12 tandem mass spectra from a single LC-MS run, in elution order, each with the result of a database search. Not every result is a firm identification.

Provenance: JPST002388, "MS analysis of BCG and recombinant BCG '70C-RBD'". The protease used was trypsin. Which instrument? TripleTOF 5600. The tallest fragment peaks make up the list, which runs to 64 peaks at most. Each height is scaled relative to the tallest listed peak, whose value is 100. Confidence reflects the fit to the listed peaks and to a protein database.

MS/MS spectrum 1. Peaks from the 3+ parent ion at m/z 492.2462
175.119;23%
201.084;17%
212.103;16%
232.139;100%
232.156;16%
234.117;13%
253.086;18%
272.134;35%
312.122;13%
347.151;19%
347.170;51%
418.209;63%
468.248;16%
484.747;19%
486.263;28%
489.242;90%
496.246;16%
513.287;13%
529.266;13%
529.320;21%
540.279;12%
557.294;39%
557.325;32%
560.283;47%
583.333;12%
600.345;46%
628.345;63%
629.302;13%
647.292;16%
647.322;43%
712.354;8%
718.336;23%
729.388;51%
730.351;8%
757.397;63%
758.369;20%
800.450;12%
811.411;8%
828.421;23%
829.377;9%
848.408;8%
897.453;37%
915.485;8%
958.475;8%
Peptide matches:
* RDLTAAEASAAAN(deam)GR, 0.99
Theoretical neutral mass: 1473.7172 Da | Order taken from the database: R1-D2, L3-T4
What each peak is: 175.12 -> y1, 232.14 -> y2, 272.13 -> b2, 347.17 -> y3, 418.21 -> y4, 468.25 -> b4-H2O, 484.75 -> b10-H2O 2+, 486.26 -> b4, 489.24 -> y5, 529.27 -> b11 2+, 540.28 -> b5-NH3, 557.29 -> b5, 560.28 -> y6, 600.35 -> a6, 628.35 -> b6, 629.30 -> y7-H2O, 647.32 -> y7, 718.34 -> y8, 729.39 -> a7, 757.40 -> b7, 828.42 -> b8, 829.38 -> y9-H2O, 897.45 -> b9-H2O

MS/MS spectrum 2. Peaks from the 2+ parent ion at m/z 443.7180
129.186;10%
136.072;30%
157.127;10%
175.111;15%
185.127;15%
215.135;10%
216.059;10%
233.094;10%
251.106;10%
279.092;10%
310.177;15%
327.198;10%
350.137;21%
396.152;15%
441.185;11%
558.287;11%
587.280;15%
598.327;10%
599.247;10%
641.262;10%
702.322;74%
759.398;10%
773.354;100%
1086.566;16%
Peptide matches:
* LADIGDPW, 0.20
* IDAPEDAR, 0.10
* anything else, 0.70
What each peak is under the best match: 185.13 -> b2, 587.28 -> y5, 702.32 -> y6, 773.35 -> y7

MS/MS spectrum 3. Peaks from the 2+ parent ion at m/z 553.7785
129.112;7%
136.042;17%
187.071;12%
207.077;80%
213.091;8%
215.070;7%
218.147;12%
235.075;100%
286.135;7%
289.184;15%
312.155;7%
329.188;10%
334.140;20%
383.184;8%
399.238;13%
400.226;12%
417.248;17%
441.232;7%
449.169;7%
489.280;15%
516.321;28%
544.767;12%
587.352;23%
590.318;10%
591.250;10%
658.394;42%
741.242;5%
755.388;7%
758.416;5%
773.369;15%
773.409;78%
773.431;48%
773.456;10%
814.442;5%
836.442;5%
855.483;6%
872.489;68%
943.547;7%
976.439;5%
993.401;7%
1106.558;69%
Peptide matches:
* M(diox)AVDAAVQAAK, 0.90
Theoretical neutral mass: 1105.5438 Da | Order taken from the database: M1-A2, A10-K11
What each peak is: 136.04 -> a1, 187.07 -> DA internal, 207.08 -> a2, 218.15 -> y2, 235.08 -> b2, 289.18 -> y3, 334.14 -> b3, 399.24 -> y4-H2O, 400.23 -> y4-NH3, 417.25 -> y4, 449.17 -> b4, 516.32 -> y5, 544.77 -> precursor-H2O 2+, 587.35 -> y6, 591.25 -> b6, 658.39 -> y7, 773.41 -> y8, 872.49 -> y9, 1106.56 -> precursor

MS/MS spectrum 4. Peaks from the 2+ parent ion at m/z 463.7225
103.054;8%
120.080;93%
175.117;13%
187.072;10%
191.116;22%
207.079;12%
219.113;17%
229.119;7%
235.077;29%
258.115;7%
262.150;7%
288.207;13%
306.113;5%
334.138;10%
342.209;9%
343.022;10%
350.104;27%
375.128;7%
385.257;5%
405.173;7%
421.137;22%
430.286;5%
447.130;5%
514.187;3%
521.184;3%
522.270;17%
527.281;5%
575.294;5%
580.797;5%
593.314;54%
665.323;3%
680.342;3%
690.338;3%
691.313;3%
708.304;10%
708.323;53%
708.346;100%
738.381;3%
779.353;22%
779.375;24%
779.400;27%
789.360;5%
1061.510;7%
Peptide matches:
* FADAM(diox)AIR, 0.90
Theoretical neutral mass: 925.4328 Da | Order taken from the database: M5-A6
What each peak is: 120.08 -> imm. F, 175.12 -> y1, 187.07 -> AD internal, 191.12 -> a2, 207.08 -> AM(diox)-CO internal, 219.11 -> b2, 235.08 -> AM(diox) internal, 288.21 -> y2, 306.11 -> AM(diox)A internal, 334.14 -> b3, 342.21 -> y3-NH3, 350.10 -> DAM(diox) internal, 405.17 -> b4, 421.14 -> ADAM(diox) internal, 522.27 -> y4, 593.31 -> y5, 691.31 -> y6-NH3, 708.35 -> y6, 779.38 -> y7

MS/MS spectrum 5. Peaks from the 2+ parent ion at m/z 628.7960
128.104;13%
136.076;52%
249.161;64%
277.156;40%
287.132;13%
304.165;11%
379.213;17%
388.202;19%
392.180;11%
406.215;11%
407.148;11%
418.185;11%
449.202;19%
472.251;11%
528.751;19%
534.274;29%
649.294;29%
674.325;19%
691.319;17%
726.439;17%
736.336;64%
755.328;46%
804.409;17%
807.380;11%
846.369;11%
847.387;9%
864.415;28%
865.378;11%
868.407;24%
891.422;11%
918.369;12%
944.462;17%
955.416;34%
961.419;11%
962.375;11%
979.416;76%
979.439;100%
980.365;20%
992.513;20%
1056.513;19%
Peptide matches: no peptide assigned

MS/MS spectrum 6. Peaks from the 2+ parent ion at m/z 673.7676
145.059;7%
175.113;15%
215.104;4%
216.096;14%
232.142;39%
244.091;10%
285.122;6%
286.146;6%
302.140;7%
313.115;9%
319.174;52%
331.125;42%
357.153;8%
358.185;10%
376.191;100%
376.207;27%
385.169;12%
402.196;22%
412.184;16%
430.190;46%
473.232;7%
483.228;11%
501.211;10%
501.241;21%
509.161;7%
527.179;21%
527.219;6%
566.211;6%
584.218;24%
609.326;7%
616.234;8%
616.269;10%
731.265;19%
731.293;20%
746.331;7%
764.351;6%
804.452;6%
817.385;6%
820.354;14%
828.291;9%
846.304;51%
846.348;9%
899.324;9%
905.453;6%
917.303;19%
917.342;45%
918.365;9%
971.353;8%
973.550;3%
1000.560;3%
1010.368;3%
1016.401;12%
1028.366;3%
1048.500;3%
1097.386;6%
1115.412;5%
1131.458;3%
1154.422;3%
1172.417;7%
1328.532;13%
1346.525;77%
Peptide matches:
* SGADVADFGC(triox)GSGR, 0.90
Theoretical neutral mass: 1345.5205 Da | Order taken from the database: S1-G2
What each peak is: 145.06 -> b2, 215.10 -> DV internal, 216.10 -> b3, 232.14 -> y2, 244.09 -> GAD internal, 302.14 -> y3-NH3, 313.12 -> b4-H2O, 319.17 -> y3, 331.13 -> b4, 358.19 -> y4-H2O, 376.19 -> y4, 402.20 -> a5, 412.18 -> b5-H2O, 430.19 -> b5, 483.23 -> b6-H2O, 527.18 -> y5, 584.22 -> y6, 616.27 -> b7, 731.27 -> y7, 820.35 -> b9, 828.29 -> y8-H2O, 846.30 -> y8, 899.32 -> y9-H2O, 917.34 -> y9, 971.35 -> b10, 1010.37 -> b11-H2O, 1016.40 -> y10, 1028.37 -> b11, 1097.39 -> b12-H2O, 1115.41 -> b12, 1131.46 -> y11, 1154.42 -> b13-H2O, 1172.42 -> b13, 1346.53 -> precursor

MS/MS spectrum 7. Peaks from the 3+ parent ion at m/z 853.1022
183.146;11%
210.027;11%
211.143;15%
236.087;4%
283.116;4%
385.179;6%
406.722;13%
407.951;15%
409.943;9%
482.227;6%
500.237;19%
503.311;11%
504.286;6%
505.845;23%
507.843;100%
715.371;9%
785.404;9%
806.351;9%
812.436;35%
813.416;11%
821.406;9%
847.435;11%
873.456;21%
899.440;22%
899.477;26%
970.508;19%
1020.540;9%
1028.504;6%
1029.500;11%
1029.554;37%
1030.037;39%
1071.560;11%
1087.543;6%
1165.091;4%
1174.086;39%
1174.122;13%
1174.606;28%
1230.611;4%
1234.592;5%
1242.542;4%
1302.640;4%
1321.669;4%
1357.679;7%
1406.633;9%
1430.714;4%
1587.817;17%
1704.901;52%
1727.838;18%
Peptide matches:
* PLSSDPVSRPVTSYTASPPDNTIR, 0.90
Theoretical neutral mass: 2556.2820 Da | Order taken from the database: S3-D5, P6-T12, P19-R24
What each peak is: 183.15 -> a2, 211.14 -> b2, 406.72 -> y7 2+, 482.23 -> b5-H2O, 500.24 -> b5, 715.37 -> y6, 785.40 -> b15-H2O 2+, 812.44 -> y7, 821.41 -> b16-NH3 2+, 847.44 -> precursor-NH3 3+, 873.46 -> b17 2+, 899.48 -> y8, 970.51 -> y9, 1020.54 -> y19-H2O 2+, 1029.55 -> y19 2+, 1071.56 -> y10, 1165.09 -> y22-H2O 2+, 1174.09 -> y22 2+, 1230.61 -> y23 2+, 1234.59 -> y11, 1321.67 -> y12, 1587.82 -> b15, 1727.84 -> b17-H2O

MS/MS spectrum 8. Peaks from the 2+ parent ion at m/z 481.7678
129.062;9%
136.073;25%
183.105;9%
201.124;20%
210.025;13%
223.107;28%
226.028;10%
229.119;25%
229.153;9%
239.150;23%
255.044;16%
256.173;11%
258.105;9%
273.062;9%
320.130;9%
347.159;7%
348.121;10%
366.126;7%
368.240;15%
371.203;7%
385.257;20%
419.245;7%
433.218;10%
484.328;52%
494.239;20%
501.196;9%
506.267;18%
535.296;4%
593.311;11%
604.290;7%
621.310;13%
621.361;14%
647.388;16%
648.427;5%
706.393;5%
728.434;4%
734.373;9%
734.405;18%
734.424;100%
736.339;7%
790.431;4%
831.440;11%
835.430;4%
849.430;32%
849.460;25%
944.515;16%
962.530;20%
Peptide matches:
* LDSYVRPL, 0.99
Theoretical neutral mass: 961.5233 Da | Order taken from the database: none
What each peak is: 136.07 -> imm. Y, 201.12 -> a2, 229.12 -> b2, 229.15 -> y2, 385.26 -> y3, 419.25 -> YVR internal, 484.33 -> y4, 647.39 -> y5, 706.39 -> a6, 734.37 -> b6, 734.42 -> y6, 831.44 -> b7, 849.46 -> y7, 962.53 -> precursor

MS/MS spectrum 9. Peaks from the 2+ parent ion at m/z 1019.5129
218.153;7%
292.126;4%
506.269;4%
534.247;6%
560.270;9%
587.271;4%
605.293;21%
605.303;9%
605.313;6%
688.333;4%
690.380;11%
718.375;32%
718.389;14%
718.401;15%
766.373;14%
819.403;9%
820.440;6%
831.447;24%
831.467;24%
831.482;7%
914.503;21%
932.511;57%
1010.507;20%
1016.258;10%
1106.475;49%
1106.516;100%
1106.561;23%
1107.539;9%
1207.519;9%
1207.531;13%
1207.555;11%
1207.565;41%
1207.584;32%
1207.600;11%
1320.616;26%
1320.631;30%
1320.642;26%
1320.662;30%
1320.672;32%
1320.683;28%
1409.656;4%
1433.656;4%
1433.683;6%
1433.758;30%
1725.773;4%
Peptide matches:
* AYGAELILTPGADGM(diox)SGAIAK, 0.30
* anything else, 0.70
What each peak is: 218.15 -> y2, 292.13 -> b3, 587.27 -> b6-H2O, 605.29 -> b6, 690.38 -> a7, 718.38 -> b7, 766.37 -> y8, 831.47 -> b8, 914.50 -> b9-H2O, 932.51 -> b9, 1010.51 -> precursor-H2O 2+, 1106.52 -> y12, 1207.57 -> y13, 1320.64 -> y14, 1433.76 -> y15

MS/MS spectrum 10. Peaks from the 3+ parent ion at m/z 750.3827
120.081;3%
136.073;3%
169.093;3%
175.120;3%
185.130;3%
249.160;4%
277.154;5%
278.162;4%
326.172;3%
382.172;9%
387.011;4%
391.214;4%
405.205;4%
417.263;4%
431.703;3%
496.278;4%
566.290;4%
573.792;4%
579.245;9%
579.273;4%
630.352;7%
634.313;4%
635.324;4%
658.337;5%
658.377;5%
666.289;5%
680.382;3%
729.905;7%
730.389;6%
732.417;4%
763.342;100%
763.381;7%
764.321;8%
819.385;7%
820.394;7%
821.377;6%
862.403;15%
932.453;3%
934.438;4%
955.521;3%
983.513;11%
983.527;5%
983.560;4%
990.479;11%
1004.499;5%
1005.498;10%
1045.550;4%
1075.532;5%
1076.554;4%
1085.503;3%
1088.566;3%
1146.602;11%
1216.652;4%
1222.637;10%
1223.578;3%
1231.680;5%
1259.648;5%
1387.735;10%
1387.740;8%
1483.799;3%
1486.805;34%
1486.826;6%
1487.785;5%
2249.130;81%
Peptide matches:
* FSRPGLPVEYLQVPSPSM(diox)GR, 0.85
* anything else, 0.15
Theoretical neutral mass: 2248.1310 Da | Order taken from the database: F1-R3, P4-L6, P7-E9, P16-G19
What each peak is: 120.08 -> imm. F, 136.07 -> imm. Y, 175.12 -> y1, 249.16 -> YL-CO internal, 277.15 -> YL internal, 326.17 -> PVE internal, 382.17 -> y7 2+, 391.21 -> b3, 431.70 -> y8 2+, 573.79 -> b10 2+, 579.25 -> y5, 630.35 -> b11 2+, 658.38 -> b6, 666.29 -> y6, 763.34 -> y7, 862.40 -> y8, 983.53 -> b9, 990.48 -> y9, 1146.60 -> b10, 1387.74 -> b12, 1486.81 -> b13, 2249.13 -> precursor

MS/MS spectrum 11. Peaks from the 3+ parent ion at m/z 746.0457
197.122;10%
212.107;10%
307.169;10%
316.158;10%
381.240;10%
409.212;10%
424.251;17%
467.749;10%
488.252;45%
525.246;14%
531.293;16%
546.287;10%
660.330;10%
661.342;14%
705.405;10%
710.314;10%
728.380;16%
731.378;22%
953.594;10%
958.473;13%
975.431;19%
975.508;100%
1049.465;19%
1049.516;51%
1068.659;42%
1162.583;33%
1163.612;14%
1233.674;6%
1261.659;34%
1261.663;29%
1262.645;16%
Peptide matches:
* SLAHPDALEDLVPFAELENR, 0.90
Theoretical neutral mass: 2235.1172 Da | Order taken from the database: S1-H4, P5-D10, P13-F14, L17-R20
What each peak is: 409.21 -> b4, 488.25 -> y8 2+, 525.25 -> b10 2+, 531.29 -> y4, 660.33 -> y5, 731.38 -> y6, 958.47 -> y8-NH3, 975.51 -> y8, 1049.52 -> b10, 1162.58 -> b11, 1261.66 -> b12

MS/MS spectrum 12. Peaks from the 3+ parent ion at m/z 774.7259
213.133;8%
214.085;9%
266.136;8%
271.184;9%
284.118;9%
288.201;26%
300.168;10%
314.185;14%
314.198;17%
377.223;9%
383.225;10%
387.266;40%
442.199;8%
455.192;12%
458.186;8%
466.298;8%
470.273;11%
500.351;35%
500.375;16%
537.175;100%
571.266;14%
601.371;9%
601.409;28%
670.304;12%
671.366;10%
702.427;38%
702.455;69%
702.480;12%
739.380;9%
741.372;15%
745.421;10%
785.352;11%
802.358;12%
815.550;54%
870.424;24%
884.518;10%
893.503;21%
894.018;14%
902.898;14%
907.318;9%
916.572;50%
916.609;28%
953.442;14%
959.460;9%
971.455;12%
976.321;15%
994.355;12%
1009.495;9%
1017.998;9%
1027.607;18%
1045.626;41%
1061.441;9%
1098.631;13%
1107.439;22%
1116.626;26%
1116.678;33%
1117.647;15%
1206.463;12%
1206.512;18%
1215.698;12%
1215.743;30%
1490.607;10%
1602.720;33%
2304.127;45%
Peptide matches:
* GRGC(triox)DPESGSLVAETLTTLVLR, 0.85
* anything else, 0.15
Theoretical neutral mass: 2321.1533 Da | Order taken from the database: G1-D5, P6-G9, L21-R22
What each peak is: 288.20 -> y2, 387.27 -> y3, 458.19 -> PESGS internal, 500.35 -> y4, 537.18 -> b5, 601.41 -> y5, 702.46 -> y6, 802.36 -> b16-NH3 2+, 815.55 -> y7, 893.50 -> y17 2+, 902.90 -> b18-H2O 2+, 907.32 -> b9, 916.57 -> y8, 959.46 -> b19-H2O 2+, 994.36 -> b10, 1018.00 -> b20 2+, 1027.61 -> y9-H2O, 1045.63 -> y9, 1098.63 -> y10-H2O, 1107.44 -> b11, 1116.68 -> y10, 1206.51 -> b12, 1215.74 -> y11, 1490.61 -> b15-NH3, 1602.72 -> b16-H2O